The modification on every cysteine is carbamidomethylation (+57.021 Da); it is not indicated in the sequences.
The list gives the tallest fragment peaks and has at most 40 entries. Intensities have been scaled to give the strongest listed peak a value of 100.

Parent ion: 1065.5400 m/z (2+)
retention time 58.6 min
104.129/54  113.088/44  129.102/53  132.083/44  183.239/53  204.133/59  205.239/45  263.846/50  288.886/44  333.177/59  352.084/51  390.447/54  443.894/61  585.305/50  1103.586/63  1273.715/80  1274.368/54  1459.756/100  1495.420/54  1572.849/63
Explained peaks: 129.102 is y1-18, 204.133 is y2, 333.177 is y3, 1103.586 is y10, 1273.715 is y12, 1459.756 is y13, 1572.849 is y14
Possible peptides:
* GEGEGQIWGLVEKETAIEGK: 90%
Molecular formula: C93H148N24O33 | Backbone bonds with an ion: 6 of 19 | Protein match: Nestin (NES, P48681) | Location: 495-514 | Species: Homo sapiens | Observed mass: 2129.065 Da | Stretches of unproven order: G1-Q6, G9-L10, V11-I17, G19-K20

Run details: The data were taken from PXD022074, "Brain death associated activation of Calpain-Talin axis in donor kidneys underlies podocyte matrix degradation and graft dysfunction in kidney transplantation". This one is from Homo sapiens. Protein digestion was performed with trypsin. The mass spectrometer was Q Exactive HF.